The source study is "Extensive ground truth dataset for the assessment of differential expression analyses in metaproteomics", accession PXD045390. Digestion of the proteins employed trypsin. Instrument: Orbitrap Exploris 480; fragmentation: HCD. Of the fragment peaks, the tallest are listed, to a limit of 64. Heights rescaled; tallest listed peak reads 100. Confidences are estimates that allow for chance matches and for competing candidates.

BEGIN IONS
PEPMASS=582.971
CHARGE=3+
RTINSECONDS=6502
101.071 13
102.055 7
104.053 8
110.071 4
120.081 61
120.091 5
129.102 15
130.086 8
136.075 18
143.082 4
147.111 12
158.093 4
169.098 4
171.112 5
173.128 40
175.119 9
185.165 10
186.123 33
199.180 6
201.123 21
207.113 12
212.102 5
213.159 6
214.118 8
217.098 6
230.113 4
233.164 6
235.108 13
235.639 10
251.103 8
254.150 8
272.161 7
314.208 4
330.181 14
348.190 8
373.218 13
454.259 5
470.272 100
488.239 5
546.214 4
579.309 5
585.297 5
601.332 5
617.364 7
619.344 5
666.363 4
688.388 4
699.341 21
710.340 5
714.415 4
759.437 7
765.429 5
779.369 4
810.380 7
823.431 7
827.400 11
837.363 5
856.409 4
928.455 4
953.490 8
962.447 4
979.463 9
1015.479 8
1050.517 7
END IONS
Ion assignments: y1 +R 175.119; y3 +PT 373.218; y4 +P 470.272; y4 2+ 235.639; y5 +D 585.297; y6 +N 699.341; y7 +Q 827.400; y8 +T 928.455; y9 +S 1015.479; b2 +FS 235.108; b3 +L 348.190; b6 +LSA 619.344; y1-NH3 158.093; y7-NH3 810.380; b2-H2O 217.098; b3-H2O 330.181; b6-H2O 601.332; b7-H2O 714.415; a2 207.113; int(SL-CO) 173.128; int(SL) 201.123; int(TQ-H2O) 212.102; int(TQ) 230.113; int(LSA-H2O) 254.150; int(LSA) 272.161; int(SLL) 314.208; immonium Q 101.071; immonium F 120.081
Peptide: FSLLSALSTQNDPPTR
Confidence: 0.99
Chemical formula: C76H123N21O26
Calculated monoisotopic mass: 1745.8948 Da
Explained intensity: 61%
Bonds covered: 11 of 15
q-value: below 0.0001
From protein: 3-oxoacyl-[acyl-carrier-protein] synthase (fabF1, Q1MFH0)
Taxon: Rhizobium johnstonii
Order not shown by the fragments: F1-S2, L4-A6, P14-T15